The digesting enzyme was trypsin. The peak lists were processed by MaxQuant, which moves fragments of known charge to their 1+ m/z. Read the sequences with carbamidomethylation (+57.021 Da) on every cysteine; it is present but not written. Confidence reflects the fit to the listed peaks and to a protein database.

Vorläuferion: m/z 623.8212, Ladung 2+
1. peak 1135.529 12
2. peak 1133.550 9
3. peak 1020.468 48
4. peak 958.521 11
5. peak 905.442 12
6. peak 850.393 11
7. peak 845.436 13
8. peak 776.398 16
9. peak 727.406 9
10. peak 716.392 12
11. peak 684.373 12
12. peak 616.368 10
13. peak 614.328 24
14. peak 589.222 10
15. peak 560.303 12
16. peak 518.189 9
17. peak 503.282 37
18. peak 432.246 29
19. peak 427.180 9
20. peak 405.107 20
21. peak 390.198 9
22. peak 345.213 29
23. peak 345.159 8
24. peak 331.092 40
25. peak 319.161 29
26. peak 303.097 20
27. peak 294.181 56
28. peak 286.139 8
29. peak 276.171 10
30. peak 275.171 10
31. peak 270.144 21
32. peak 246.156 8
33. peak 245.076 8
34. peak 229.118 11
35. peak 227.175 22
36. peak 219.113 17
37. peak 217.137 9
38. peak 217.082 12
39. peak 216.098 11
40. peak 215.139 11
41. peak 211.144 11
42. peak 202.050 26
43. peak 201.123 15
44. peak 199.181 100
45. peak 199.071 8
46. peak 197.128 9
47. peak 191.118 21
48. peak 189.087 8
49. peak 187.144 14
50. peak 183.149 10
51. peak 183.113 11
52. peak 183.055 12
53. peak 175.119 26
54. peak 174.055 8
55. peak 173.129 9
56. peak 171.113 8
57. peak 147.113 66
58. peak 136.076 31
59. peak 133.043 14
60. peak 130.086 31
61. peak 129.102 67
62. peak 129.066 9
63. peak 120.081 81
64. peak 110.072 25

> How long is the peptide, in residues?
Its length is 11 residues.

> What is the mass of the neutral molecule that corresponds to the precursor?
First m/z − 1.00728, then × 2: 1245.628 Da.

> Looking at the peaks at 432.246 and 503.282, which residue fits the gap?
With a residue mass of 71.037, alanine (A) matches the gap of 71.036.

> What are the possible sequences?
- LLDECIALGDK	highly likely, 90%
- ILDECIALGDK	less likely, 5%
The I/L forms fit the peaks equally well.

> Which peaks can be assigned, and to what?
129.102 y1-H2O, 130.086 y1-NH3, 133.043 immonium C(cam), 147.113 y1, 199.181 a2, 227.175 b2, 286.139 internal LGD, 319.161 y3, 345.159 internal CIA, 405.107 internal DEC, 432.246 y4, 503.282 y5, 518.189 internal LDEC, 616.368 y6, 776.398 y7, 905.442 y8, 1020.468 y9, 1133.550 y10

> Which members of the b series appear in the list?
b2.

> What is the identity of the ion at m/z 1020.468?
m/z 1020.468, ion y9, the last 9 residues (DECIALGDK), charge 1+.

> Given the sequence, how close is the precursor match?
The calculated m/z equals 623.8210; accordingly, the error equals +0.3 ppm.